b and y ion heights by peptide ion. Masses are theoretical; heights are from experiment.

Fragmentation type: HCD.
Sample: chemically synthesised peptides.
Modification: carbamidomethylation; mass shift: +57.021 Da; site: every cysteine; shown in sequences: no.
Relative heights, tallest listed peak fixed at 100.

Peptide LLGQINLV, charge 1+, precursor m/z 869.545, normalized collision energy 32
227.175 59% <b(2)>, 231.170 7% <y(2)>, 284.197 10% <b(3)>
345.213 5% <y(3)>, 412.255 100% <b(4)>, 458.297 4% <y(4)>
525.340 28% <b(5)>, 639.382 33% <b(6)>, 643.377 2% <y(6)>
752.466 21% <b(7)>

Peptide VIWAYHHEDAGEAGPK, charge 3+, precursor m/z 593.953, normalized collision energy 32
147.113 2% <y(1)>, 213.160 14% <b(2)>, 244.166 9% <y(2)>
301.187 8% <y(3)>, 372.224 12% <y(4)>, 399.239 2% <b(3)>
470.276 1% <b(4)>, 505.731 13% <y(10)++>, 574.260 26% <y(11)++>
629.325 10% <y(7)>, 655.792 18% <y(12)++>, 691.310 32% <y(13)++>
744.352 8% <y(8)>, 784.350 100% <y(14)++>, 840.892 9% <y(15)++>
873.395 15% <y(9)>, 1010.454 27% <y(10)>, 1147.513 5% <y(11)>
1310.576 1% <y(12)>

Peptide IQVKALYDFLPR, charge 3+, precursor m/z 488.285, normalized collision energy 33
136.589 1% <y(2)++>, 175.119 16% <y(1)>, 193.132 2% <y(3)++>
242.150 42% <b(2)>, 266.666 2% <y(4)++>, 272.172 73% <y(2)>
341.218 17% <b(3)>, 385.256 43% <y(3)>, 405.711 1% <y(6)++>
466.266 3% <b(8)++>, 469.313 3% <b(4)>, 532.324 100% <y(4)>
540.350 15% <b(5)>, 561.819 30% <y(9)++>, 611.353 15% <y(10)++>
647.351 92% <y(5)>, 653.434 15% <b(6)>, 675.382 10% <y(11)++>
810.414 53% <y(6)>, 816.498 2% <b(7)>, 923.499 34% <y(7)>
931.525 9% <b(8)>, 994.536 65% <y(8)>, 1078.593 3% <b(9)>
1122.631 15% <y(9)>

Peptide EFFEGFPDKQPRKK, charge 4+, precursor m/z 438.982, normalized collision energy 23
147.113 5% <y(1)>, 277.118 19% <b(2)>, 332.870 18% <y(8)+++>
381.893 3% <y(9)+++>, 392.761 10% <y(6)++>, 400.900 52% <y(10)+++>
443.914 46% <y(11)+++>, 450.275 2% <y(7)++>, 492.937 100% <y(12)+++>
498.801 56% <y(8)++>, 528.362 2% <y(4)>, 536.272 1% <b(13)+++>
541.960 4% <y(13)+++>, 572.335 4% <y(9)++>, 600.846 34% <y(10)++>
610.251 1% <b(5)>, 665.367 7% <y(11)++>

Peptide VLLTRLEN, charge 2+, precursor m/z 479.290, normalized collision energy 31
133.061 6% <y(1)>, 213.160 21% <b(2)>, 373.214 1% <y(6)++>
531.289 3% <y(4)>, 583.393 2% <b(5)>, 632.336 29% <y(5)>
696.477 1% <b(6)>, 745.420 100% <y(6)>, 825.519 5% <b(7)>
858.504 21% <y(7)>

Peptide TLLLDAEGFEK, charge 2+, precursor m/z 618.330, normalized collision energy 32
147.113 4% <y(1)>, 215.139 100% <b(2)>, 276.155 6% <y(2)>
328.223 25% <b(3)>, 423.224 6% <y(3)>, 480.245 23% <y(4)>
609.288 9% <y(5)>, 680.325 22% <y(6)>, 795.352 51% <y(7)>
908.436 51% <y(8)>, 1021.520 52% <y(9)>

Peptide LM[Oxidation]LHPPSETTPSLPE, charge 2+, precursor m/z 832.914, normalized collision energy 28
148.060 1% <y(1)>, 245.113 100% <y(2)>, 358.197 3% <y(3)>
511.270 3% <b(4)>, 542.282 5% <y(5)>, 562.276 3% <b(10)++>
654.319 4% <b(12)++>, 710.861 2% <b(13)++>, 921.450 2% <b(8)>
1022.498 2% <b(9)>, 1123.545 10% <b(10)>, 1307.630 4% <b(12)>
1420.714 25% <b(13)>